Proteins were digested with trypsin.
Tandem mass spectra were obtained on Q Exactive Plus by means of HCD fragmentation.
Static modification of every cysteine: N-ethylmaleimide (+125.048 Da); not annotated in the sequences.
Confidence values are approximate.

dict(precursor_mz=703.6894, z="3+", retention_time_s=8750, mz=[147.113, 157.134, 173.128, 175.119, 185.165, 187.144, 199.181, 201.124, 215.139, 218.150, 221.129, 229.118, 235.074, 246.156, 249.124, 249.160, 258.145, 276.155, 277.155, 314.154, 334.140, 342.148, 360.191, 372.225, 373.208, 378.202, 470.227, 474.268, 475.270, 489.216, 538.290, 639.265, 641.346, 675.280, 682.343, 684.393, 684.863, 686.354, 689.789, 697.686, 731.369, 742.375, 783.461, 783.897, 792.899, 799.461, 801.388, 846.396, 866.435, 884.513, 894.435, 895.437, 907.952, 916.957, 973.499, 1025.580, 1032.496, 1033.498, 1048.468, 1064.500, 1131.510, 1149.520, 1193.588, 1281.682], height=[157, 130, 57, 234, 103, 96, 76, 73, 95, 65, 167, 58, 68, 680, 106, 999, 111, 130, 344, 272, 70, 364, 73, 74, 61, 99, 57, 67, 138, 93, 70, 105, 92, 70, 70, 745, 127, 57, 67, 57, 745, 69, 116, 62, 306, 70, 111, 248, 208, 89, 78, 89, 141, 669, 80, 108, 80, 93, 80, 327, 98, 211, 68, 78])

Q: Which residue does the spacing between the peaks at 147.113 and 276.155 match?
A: Measured gap 129.042 versus residue mass 129.043: a match to glutamate (E).

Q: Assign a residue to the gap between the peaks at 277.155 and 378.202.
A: Spacing 101.047 -> threonine (T), residue mass 101.048.

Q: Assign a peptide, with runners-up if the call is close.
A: {"YLTFTDSPYHTVPPTIEK": "99%"}

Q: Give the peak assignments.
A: 147.11 (y1); 276.16 (y2); 684.39 (y6); 783.46 (y7); 884.51 (y8); 1281.68 (y11); 641.35 (y11++); 684.86 (y12++); 742.38 (y13++); 792.90 (y14++); 866.44 (y15++); 916.96 (y16++); 973.50 (y17++); 277.16 (b2); 378.20 (b3); 258.15 (y2-H2O); 783.90 (y14-H2O++); 907.95 (y16-H2O++); 360.19 (b3-H2O); 801.39 (b14-H2O++); 249.16 (a2); 697.69 (parent-H2O+++); 173.13 (internal TV-CO); 187.14 (internal LT-CO); 201.12 (internal TV); 215.14 (internal LT); 221.13 (internal TF-CO); 249.12 (internal TF); 538.29 (internal PPTIE)

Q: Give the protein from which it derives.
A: Nuclear pore membrane glycoprotein 210 (Gp210, A1Z6H7), residues 170 to 187.